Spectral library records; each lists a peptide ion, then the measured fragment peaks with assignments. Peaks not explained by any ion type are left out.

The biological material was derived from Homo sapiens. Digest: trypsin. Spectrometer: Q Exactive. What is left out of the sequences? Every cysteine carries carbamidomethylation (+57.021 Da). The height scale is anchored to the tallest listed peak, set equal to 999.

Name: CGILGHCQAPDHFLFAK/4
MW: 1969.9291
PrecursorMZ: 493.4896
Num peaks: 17
147.112 642 y1
200.139 394 y2-H2O
201.122 213 y2-NH3
218.059 408 b2
218.149 357 y2
331.141 395 b3
365.219 283 y3
478.294 284 y4
547.604 375 y14+++
604.300 276 y16+++
625.374 436 y5
762.425 407 y6
974.505 999 y8
1333.609 837 y11
1346.559 225 b12
1470.686 530 y12
1527.708 664 y13
Confidence: 0.99

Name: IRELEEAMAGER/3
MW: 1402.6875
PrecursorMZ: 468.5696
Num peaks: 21
175.119 281 y1
253.165 34 b2-NH3
282.133 35 y5++
304.160 49 y2
344.156 32 y3-NH3
361.182 428 y3
399.233 32 b3
415.189 33 y4-NH3
432.218 999 y4
484.320 30 a4
512.320 168 b4
563.257 556 y5
613.364 44 a5
634.296 166 y6
641.365 313 b5
742.405 98 a6
763.340 40 y7
770.400 759 b6
813.443 152 a7
841.440 697 b7
972.473 54 b8
Confidence: 0.99

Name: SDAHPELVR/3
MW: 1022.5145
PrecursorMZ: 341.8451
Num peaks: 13
158.092 15 y1-NH3
175.071 21 a2
175.118 109 y1
203.066 14 b2
274.186 10 y2
307.186 53 y5++
324.128 71 int DAH
340.187 19 int PEL
387.270 63 y3
516.313 58 y4
613.365 999 y5
750.425 39 y6
936.485 52 y8
Confidence: 0.99